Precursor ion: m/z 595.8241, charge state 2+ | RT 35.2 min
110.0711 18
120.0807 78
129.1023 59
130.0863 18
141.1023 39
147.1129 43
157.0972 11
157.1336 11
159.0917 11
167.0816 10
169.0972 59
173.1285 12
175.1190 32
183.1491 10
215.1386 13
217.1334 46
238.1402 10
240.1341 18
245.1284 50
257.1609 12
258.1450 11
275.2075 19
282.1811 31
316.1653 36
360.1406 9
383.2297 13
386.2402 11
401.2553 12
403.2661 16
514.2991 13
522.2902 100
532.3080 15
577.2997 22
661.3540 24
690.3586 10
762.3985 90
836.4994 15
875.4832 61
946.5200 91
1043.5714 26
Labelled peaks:
y1 147.1129
y2 275.2075
y3 403.2661
y4 532.3080
y5 661.3540
y6 762.3985
y7 875.4832
y8 946.5200
y9 1043.5714
y9++ 522.2902
b2 245.1284
b3 316.1653
y1-H2O 129.1023
y1-NH3 130.0863
y3-NH3 386.2402
y4-H2O 514.2991
a2 217.1334
internal PA-CO 141.1023
internal PA 169.0972
internal LT 215.1386
internal QK 257.1609
internal PAL 282.1811
internal TQ[+0.9840]E 360.1406
internal PALT 383.2297
imm(F) 120.0807
Best candidate: FPALTQ[+0.9840]EQKK [99%]
Molecular formula: C54H87N13O17 | Mass error: -0.5 ppm | Bond coverage: 9 of 9 | Organism: Homo sapiens

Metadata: This one is from Homo sapiens. Sample details: clinical group: histologically normal; time: adult; material: kidney; extract: SDS-PAGE gel protein fractionation; method: gel fractionation, LTQ Orbitrap Elite; fraction: 23. Proteins were subjected to digestion with trypsin. Ion dissociation was performed by HCD.